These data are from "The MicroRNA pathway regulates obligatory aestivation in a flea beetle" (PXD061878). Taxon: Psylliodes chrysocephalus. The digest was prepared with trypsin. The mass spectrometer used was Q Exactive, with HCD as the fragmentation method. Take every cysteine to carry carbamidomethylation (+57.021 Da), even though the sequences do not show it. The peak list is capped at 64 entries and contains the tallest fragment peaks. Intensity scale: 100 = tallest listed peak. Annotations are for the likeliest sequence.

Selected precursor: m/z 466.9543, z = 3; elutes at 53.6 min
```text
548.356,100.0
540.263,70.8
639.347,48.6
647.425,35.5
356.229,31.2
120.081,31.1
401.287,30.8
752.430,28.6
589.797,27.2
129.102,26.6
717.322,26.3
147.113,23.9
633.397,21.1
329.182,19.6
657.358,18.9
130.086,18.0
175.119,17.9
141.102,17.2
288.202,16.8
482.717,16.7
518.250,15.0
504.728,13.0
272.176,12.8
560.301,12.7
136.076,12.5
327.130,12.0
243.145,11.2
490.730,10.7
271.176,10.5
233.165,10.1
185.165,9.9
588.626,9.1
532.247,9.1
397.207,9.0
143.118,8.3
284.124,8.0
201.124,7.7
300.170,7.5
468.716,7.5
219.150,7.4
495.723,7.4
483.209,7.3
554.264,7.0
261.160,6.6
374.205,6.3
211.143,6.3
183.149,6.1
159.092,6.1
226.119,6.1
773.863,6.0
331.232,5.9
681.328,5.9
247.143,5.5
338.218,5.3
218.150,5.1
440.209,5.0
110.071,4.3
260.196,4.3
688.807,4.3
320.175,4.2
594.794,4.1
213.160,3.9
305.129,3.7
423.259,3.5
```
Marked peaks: immonium F at 120.081; y1 at 175.119; b2-NH3 at 226.119; b2 at 243.145; y2-NH3 at 271.176; int(PAD) at 284.124; y2 at 288.202; b6++ at 320.175; b3-H2O at 338.218; b3 at 356.229; int(IPAD) at 397.207; y3 at 401.287; y4 at 548.356; b6 at 639.347; y5 at 647.425; b7 at 752.430
Interpretation: NKIPADIVFIIR (prob. 0.99)
Modified residues: none
Molecular formula: C66H111N17O16
Calculated mass: 1397.8395 Da
Intensity explained: 41%
Backbone bonds with an ion: 8 of 11
Protein match: J domain-containing protein (PSYICH_LOCUS4410, A0A9P0CR77)
Protein positions: 242-253
Taxon: Psylliodes chrysocephalus
Order taken from the database: N1-K2, P4-D6